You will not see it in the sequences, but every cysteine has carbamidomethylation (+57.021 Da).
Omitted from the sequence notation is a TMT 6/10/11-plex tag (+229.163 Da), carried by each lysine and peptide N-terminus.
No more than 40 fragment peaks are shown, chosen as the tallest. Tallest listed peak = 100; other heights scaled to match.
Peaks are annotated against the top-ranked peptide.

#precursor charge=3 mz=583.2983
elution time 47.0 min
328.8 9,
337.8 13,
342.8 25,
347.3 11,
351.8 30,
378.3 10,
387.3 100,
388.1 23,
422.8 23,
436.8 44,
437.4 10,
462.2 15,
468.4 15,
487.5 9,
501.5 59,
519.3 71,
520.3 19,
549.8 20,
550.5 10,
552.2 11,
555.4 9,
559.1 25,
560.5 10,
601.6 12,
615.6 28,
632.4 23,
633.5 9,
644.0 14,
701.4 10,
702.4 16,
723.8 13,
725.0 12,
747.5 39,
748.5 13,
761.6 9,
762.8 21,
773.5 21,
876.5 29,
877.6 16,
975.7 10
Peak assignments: 387.3 -> b5^2, 519.3 -> y5, 501.5 -> b7^2, 436.8 -> b6^2, 747.5 -> y7, 351.8 -> b4^2, 876.5 -> y8, 615.6 -> b9^2, 559.1 -> b8^2, 632.4 -> y6, 773.5 -> b5, 549.8 -> b8-18^2, 520.3 -> y5 iso1, 877.6 -> y8 iso1, 702.4 -> b4, 468.4 -> b2, 462.2 -> y4, 644.0 -> b10^2, 748.5 -> y7 iso1, 347.3 -> y3, 701.4 -> b11^2, 975.7 -> y9, 633.5 -> y6 iso1, 555.4 -> b3
Peptide call: THSFAVEDLGDATR [99%]
Molecular formula: C72[13C]4H119N20[15N]O26
Error: -0.5 ppm
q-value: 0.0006
Organism: Pelagomonas calceolata

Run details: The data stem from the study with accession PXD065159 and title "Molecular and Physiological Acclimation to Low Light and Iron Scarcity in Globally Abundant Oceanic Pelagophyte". The specimen is from Pelagomonas calceolata. The sample: strain: CCMP1756; material: cells; medium: Aquil synthetic seawater; mixed conditions: iron replete, deplete and resupply at high and low light, day and night, plus pooled reference; fraction: 4. The protease used was trypsin. The peptide ions were fragmented by CID; the mass spectrometer was LTQ Orbitrap Velos. Expect fragment mass errors of up to 0.5 m/z.